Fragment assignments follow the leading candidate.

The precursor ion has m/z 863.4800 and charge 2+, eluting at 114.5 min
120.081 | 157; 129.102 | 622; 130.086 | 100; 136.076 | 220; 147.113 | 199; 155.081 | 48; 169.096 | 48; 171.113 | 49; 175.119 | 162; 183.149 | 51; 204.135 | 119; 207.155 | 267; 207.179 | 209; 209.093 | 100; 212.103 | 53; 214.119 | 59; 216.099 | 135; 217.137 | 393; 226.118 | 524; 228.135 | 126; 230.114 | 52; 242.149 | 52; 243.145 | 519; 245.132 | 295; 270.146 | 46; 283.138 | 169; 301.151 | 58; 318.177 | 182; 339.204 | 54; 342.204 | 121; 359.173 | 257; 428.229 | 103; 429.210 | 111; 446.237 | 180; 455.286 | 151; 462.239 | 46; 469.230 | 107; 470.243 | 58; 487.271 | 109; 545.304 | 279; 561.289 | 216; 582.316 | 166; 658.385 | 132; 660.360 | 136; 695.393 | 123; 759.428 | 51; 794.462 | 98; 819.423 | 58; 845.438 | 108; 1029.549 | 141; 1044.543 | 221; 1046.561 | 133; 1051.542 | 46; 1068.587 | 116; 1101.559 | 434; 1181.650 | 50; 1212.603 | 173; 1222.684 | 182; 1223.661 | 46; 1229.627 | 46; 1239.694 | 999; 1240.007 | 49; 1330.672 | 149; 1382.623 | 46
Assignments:
y1-H2O 129.102
y1-NH3 130.086
y1 147.113
y2 204.135
a2 217.137
b2 245.132
y3-NH3 301.151
y3 318.177
b3 359.173
y4-NH3 429.210
y4 446.237
internal EIIV 455.286
internal PIEE 469.230
b4-NH3 470.243
b4 487.271
y5 545.304
internal PIEEI 582.316
y6 658.385
internal PIEEII 695.393
y9 1029.549
b9-NH3 1051.542
b9 1068.587
b10 1181.650
y11-NH3 1222.684
y11 1239.694
Possible identities:
#1 MLNKPIEEIIVQNGK, probability 0.99
Chemical formula: C76H132N20O23S
Calculated mass: 1724.9495 Da
Error: -2.3 ppm
Backbone bonds with an ion: 10 of 14
Precursor neutral mass: 1724.945 Da
Order taken from the database: M1-L2, P5-I6, E7-I9

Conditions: The analysed material came from Homo sapiens. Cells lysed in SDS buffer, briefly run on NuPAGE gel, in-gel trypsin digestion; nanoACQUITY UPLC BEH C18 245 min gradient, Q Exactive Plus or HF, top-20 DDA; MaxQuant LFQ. Recorded for this sample: strain: OVISE; material: cultured cells; genotype: ARID1A mutant with tet-inducible wild-type ARID1A; treatment: vehicle (DMSO); time: 96 h; medium: RPMI 1640 with 10% fetal calf serum. Fragmentation type: HCD.